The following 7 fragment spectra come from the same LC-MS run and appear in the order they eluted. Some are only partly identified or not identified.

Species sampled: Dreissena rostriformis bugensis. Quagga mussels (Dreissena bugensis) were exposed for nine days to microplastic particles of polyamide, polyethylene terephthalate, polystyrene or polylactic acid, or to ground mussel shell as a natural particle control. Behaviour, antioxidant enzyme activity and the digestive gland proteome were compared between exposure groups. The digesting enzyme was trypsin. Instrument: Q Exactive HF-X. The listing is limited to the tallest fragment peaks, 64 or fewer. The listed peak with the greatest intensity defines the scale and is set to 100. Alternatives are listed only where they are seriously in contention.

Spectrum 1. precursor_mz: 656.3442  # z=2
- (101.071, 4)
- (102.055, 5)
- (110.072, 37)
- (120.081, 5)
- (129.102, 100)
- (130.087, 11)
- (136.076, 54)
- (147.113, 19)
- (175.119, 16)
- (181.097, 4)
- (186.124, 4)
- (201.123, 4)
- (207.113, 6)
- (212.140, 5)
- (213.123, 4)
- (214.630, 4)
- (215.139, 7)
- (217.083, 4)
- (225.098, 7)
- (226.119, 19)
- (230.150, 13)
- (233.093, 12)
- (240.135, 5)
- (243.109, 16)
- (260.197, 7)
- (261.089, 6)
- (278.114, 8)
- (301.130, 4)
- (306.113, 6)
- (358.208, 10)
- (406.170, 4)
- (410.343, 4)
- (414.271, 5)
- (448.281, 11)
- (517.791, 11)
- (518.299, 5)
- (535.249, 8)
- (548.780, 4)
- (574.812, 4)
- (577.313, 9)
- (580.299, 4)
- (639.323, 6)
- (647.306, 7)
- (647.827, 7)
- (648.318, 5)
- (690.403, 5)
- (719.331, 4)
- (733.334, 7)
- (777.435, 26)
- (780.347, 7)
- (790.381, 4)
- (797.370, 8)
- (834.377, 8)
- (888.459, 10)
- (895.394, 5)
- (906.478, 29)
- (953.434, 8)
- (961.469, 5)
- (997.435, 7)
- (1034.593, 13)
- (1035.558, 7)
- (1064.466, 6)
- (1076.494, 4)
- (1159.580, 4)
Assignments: no assignments
Peptide call: unknown

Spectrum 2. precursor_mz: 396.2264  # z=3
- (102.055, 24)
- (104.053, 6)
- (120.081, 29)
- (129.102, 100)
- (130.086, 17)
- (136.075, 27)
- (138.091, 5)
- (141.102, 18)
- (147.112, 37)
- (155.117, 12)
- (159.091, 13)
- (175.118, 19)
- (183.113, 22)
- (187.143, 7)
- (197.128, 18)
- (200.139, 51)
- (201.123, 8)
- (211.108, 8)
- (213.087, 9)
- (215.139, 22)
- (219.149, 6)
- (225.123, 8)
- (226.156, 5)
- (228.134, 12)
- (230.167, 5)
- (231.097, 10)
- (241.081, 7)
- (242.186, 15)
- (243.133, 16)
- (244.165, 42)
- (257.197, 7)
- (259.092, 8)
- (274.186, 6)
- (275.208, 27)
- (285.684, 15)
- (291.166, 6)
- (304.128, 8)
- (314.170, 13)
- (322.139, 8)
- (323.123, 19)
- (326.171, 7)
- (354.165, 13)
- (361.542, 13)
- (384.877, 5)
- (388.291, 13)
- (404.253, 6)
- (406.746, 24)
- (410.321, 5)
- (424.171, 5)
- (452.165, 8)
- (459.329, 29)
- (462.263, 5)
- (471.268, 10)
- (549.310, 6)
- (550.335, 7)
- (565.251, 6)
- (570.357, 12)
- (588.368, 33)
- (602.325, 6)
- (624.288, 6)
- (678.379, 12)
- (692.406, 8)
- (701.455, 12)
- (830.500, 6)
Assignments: no assignments
Peptide call: unknown

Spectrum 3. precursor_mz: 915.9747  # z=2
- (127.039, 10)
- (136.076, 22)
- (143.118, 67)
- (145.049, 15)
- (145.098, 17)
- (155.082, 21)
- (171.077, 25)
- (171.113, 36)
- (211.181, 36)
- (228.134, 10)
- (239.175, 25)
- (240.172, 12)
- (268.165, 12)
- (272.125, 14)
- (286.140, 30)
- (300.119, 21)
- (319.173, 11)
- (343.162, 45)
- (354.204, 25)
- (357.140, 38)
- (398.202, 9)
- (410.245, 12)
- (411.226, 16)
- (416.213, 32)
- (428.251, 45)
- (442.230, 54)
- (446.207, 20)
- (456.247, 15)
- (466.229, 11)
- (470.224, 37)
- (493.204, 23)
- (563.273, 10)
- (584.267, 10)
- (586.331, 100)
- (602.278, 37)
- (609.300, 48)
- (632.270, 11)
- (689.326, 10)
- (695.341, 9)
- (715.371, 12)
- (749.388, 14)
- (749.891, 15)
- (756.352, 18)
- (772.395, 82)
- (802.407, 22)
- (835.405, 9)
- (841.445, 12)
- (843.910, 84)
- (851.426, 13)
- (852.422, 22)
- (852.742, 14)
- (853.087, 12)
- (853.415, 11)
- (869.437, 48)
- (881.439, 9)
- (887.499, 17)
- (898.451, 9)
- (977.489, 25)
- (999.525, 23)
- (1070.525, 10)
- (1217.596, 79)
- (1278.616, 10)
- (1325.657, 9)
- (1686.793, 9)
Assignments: no assignments
Peptide call: no reliable match

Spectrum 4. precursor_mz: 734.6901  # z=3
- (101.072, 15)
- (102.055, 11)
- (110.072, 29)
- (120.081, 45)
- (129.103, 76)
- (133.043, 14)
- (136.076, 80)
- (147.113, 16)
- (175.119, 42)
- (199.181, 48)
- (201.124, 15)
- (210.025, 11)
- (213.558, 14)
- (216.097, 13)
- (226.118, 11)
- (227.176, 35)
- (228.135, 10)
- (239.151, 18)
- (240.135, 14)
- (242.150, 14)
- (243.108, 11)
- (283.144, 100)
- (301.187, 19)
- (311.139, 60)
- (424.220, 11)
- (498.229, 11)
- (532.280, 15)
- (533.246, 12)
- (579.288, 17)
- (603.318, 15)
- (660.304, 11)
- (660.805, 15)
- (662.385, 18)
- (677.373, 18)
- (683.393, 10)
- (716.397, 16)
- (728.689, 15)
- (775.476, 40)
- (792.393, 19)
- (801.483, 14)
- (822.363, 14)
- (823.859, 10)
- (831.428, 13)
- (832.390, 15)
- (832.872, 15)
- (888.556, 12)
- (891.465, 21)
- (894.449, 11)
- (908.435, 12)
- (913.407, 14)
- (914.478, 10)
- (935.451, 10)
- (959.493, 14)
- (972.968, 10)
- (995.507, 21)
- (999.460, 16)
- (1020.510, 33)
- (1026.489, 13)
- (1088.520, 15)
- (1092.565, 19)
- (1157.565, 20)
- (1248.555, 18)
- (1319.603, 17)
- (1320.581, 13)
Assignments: b2-H2O(2+) 120.081 | y1 175.119 | y8 1020.510 | immonium H 110.072 | y7 891.465 | y9 1157.565 | y6 792.393 | b2-H2O 239.151 | y5 677.373 | y9(2+) 579.288 | precursor-NH3(3+) 728.689 | a1 101.072 | b2-NH3 240.135 | b8-H2O 913.407 | b9-H2O 1026.489 | y15(2+) 908.435 | immonium E 102.055 | y16(2+) 972.968
Peptide call: QKEEMGEVLHEVDFNQLR selected as M+1, strong, 90%

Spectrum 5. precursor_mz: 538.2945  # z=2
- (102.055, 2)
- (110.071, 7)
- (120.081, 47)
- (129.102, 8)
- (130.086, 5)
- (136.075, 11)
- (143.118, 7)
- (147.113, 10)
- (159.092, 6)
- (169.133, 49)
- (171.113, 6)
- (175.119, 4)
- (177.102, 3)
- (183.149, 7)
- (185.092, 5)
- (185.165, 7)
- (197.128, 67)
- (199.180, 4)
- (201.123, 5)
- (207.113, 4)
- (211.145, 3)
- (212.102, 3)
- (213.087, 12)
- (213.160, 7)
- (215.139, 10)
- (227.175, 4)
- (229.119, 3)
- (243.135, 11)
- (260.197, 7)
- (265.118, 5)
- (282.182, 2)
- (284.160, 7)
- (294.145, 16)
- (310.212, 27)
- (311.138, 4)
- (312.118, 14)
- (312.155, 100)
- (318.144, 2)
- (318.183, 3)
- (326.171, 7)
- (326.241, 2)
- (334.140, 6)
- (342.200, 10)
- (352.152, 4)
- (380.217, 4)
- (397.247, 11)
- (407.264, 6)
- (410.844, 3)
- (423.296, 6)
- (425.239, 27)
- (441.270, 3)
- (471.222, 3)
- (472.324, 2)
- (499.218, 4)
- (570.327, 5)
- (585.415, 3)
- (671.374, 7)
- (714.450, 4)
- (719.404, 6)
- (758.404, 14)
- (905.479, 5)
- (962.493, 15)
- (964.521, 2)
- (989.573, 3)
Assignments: immonium F 120.081 | y8 962.493 | y6 758.404 | immonium Y 136.075 | y1 147.113 | y1-H2O 129.102 | y2 260.197 | y5 671.374 | a2 143.118 | b2 171.113 | internal STY-H2O 334.140 | y3 407.264 | y1-NH3 130.086 | y7 905.479 | y4 570.327 | internal STY 352.152 | internal FSTY 499.218 | b3 318.183
Peptide call: LGFSTYFIK, very strong, 99%

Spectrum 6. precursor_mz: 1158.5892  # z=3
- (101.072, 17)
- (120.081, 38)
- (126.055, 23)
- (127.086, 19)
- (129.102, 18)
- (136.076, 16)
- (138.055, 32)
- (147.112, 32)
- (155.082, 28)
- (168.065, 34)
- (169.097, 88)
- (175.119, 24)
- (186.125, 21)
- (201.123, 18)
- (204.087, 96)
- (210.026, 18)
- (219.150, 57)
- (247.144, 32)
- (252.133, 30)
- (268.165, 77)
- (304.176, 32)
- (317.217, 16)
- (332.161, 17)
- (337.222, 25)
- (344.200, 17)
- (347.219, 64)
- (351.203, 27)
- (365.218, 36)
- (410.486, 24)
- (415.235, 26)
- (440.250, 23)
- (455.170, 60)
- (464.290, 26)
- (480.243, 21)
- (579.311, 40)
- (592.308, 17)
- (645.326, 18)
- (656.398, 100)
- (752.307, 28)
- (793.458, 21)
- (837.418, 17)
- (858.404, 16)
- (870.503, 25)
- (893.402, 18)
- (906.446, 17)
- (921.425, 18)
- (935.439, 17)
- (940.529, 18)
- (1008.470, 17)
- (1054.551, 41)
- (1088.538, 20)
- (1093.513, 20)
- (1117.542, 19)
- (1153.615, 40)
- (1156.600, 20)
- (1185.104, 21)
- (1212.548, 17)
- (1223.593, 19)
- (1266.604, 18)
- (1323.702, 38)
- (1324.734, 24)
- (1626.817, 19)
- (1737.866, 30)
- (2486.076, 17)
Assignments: y6 656.398 | internal PAV 268.165 | a2 219.150 | y9 1054.551 | y10 1153.615 | immonium F 120.081 | y1 147.112 | b2 247.144 | b4 415.235 | internal PAVTA 440.250 | y7 793.458 | y23(2+) 1185.104 | y22(2+) 1156.600 | y15 1626.817 | y1-H2O 129.102 | y8 940.529 | b3 344.200 | y3 317.217
Peptide call: VFPAVTASTTEGPVSSSLDSTDGIVNFHPLEGLK selected as M+1, strong, 90%

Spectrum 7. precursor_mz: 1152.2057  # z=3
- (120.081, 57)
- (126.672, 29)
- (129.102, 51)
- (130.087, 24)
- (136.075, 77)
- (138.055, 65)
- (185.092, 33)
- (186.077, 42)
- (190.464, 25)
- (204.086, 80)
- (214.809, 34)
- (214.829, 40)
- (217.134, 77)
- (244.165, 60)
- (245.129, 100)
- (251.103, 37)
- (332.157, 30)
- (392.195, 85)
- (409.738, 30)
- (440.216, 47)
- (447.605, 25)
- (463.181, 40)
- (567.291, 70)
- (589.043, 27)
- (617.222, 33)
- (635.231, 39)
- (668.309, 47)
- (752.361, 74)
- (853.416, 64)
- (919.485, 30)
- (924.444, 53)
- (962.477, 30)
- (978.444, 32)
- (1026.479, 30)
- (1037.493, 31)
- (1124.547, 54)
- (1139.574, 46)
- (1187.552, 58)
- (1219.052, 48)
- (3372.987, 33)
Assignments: internal PFF 392.195 | immonium Y 136.075 | y7 752.361 | y5 567.291 | y8 853.416 | immonium F 120.081 | y9 924.444 | y1-H2O 129.102 | y23(2+) 1219.052 | internal PFFFE 668.309 | internal PSYD 463.181 | internal PSYDGD 635.231 | b2 251.103 | b3-H2O 332.157 | y1-NH3 130.087
Peptide call: YSVPFFFEPSYDGDIGVN[Deamidated]FM[Oxidation]SLATGQGPEHK selected as M+1, weak, 40%; or YSVPFFFEPSYDGDIGVNFM[Oxidation]SLATGQGPEHK selected as M+2, very weak, 15%
A deamidated peptide is hard to tell from a heavier isotope of the unmodified one.